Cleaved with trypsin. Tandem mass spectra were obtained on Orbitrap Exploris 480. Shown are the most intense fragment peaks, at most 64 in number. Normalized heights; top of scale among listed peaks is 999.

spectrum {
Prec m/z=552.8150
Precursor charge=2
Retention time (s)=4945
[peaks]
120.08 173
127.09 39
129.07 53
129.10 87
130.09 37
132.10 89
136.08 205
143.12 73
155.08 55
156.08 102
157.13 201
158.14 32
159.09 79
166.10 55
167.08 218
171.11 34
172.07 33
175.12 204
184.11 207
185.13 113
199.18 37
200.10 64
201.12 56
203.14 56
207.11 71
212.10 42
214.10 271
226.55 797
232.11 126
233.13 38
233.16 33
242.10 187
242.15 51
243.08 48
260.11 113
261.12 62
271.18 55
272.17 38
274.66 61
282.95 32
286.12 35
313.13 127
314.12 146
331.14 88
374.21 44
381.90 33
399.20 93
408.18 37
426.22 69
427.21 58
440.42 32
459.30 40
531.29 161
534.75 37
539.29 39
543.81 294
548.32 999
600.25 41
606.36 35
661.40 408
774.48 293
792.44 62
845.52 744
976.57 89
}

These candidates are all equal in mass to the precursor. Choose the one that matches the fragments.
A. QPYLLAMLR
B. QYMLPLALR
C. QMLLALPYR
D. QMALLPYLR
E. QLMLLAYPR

The answer is D.

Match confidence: firm
Labelled peaks: 136.08 Y immonium, 157.13 internal AL-28, 175.12 y1, 185.13 internal AL, 232.11 a2, 233.13 internal PY-28, 242.10 b2-18, 243.08 b2-17, 260.11 b2, 261.12 internal PY, 271.18 y2-17, 274.66 y4^2, 313.13 b3-18, 314.12 b3-17, 331.14 b3, 374.21 internal LPY, 426.22 b4-18, 427.21 b4-17, 531.29 y4-17, 543.81 precursor-18^2, 548.32 y4, 661.40 y5, 774.48 y6, 845.52 y7, 976.57 y8